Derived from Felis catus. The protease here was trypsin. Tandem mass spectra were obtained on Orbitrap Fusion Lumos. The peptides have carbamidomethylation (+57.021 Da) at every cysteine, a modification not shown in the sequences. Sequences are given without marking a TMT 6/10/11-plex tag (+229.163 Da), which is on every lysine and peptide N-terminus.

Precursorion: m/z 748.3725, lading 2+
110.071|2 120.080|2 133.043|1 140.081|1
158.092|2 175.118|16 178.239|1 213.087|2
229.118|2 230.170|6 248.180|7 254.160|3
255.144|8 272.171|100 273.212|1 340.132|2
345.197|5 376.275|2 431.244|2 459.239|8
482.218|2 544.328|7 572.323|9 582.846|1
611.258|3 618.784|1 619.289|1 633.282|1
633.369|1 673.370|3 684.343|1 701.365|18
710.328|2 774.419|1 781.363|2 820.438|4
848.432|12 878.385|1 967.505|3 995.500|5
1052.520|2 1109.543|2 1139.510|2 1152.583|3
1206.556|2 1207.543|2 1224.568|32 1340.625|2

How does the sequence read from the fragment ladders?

With a charge of 2+, the precursor at m/z 748.3725 amounts to 1494.730 Da as a neutral molecule.

Reading the b ions from the N-terminus, with a proton (1.007) as the start:
b1 345.197: +344.190 = D with the terminal +229.16
b2 459.239: +114.042 = N
b3 572.323: +113.084 = L/I
b4 701.365: +129.042 = E
b5 848.432: +147.067 = F
b6 995.500: +147.068 = F
b7 1052.520: +57.020 = G
b8 1109.543: +57.023 = G
b9 1224.568: +115.025 = D
The last b ion falls 253.16 short of MH+ minus water, which corresponds to possibly P + R

Partial sequence: DNLEFFGGD[253.16 Da]. L = Leu or Ile.

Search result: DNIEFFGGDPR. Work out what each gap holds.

253.16: PR, 253.154 by calculation
Peptide mass: 1494.731 Da (calculated).

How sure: very high, 99%
Matched peaks: {"imm. F": 120.080, "y1-NH3+": 158.092, "y1+": 175.118, "internal-DP": 213.087, "whole tag": 230.170, "y2-H2O+": 254.160, "y2-NH3+": 255.144, "y2+": 272.171, "b1+": 345.197, "a2+": 431.244, "b2+": 459.239, "a3+": 544.328, "b3+": 572.323, "a4+": 673.370, "b4-NH3+": 684.343, "b4+": 701.365, "a5+": 820.438, "b5+": 848.432, "a6+": 967.505, "b6+": 995.500, "b7+": 1052.520, "b8+": 1109.543, "b9-H2O+": 1206.556, "b9-NH3+": 1207.543, "b9+": 1224.568}